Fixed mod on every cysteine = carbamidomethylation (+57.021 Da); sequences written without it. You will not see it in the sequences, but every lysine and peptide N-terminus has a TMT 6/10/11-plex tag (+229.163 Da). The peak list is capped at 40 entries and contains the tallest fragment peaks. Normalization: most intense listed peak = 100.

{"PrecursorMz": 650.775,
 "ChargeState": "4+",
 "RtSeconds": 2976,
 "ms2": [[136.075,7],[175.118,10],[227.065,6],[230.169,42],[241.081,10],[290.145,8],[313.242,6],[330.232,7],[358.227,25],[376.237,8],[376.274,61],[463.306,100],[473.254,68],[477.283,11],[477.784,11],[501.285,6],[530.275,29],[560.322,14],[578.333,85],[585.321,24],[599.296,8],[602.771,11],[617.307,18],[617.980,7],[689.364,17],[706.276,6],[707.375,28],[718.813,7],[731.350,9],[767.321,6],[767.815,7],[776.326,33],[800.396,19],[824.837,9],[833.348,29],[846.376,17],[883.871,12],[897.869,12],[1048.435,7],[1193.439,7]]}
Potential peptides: {"QN(deam)GSNDSDRY(ph)SDNEEDSK with an M+1 precursor": 0.90}
Elemental formula: C94[13C]8H158N27[15N]2O48P | Theoretical neutral mass: 2598.0761 Da | Backbone bonds with an ion: 12 of 17 | Protein match: Lamina-associated polypeptide 2, isoforms beta/gamma (TMPO, P42167) | Order not shown by the fragments: S7-D8, Y10-E14
Explained peaks: 463.306 (y2) | 578.333 (y3) | 473.254 (b2) | 376.274 (y1) | 230.169 (intact tag) | 776.326 (y10²⁺) | 530.275 (b3) | 707.375 (y4) | 358.227 (b1) | 617.307 (b4) | 689.364 (y4-H2O) | 846.376 (b6) | 560.322 (y3-H2O) | 602.771 (b9²⁺) | 824.837 (y11-H2O²⁺) | 731.350 (b5) | 599.296 (b4-H2O) | 1048.435 (b8) | 330.232 (a1) | 136.075 (Imm-Y) | 767.321 (y10-H2O²⁺)

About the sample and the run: Source organism: Homo sapiens. The protease used was trypsin. Instrument and fragmentation method: Q Exactive Plus, HCD.